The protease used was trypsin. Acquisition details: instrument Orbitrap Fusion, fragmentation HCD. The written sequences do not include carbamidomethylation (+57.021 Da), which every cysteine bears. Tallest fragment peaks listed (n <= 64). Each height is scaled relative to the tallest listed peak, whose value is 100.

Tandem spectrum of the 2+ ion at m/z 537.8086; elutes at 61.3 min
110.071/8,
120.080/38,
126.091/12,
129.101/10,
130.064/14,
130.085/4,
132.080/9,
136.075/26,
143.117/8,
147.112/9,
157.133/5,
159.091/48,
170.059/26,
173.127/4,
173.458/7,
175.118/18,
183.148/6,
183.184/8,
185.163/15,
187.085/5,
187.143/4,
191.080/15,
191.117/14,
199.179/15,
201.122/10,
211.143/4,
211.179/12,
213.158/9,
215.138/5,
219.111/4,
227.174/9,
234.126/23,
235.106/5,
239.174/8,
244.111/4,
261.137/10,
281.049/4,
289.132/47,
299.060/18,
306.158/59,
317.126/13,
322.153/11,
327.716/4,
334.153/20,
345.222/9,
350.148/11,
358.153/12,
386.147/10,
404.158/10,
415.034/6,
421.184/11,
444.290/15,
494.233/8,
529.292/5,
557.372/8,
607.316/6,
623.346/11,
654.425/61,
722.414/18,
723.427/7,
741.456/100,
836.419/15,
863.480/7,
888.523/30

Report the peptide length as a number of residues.
Length: 9 residues.

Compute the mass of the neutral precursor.
The neutral mass is 1073.603 Da, from (m/z − 1.00728) × 2.

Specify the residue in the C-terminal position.
Arginine, written R.

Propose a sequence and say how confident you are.
1. WFSPIVGLR 0.99

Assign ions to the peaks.
mz,ion
120.080,immonium F
159.091,immonium W
175.118,y1+
183.148,internal PI-CO
185.163,internal IV-CO
211.143,internal PI
213.158,internal IV
235.106,internal FS
306.158,a2+
327.716,y6++
334.153,b2+
345.222,y3+
421.184,b3+
444.290,y4+
529.292,parent-NH3++
557.372,y5+
654.425,y6+
741.456,y7+
888.523,y8+

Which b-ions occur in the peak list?
b2 and b3.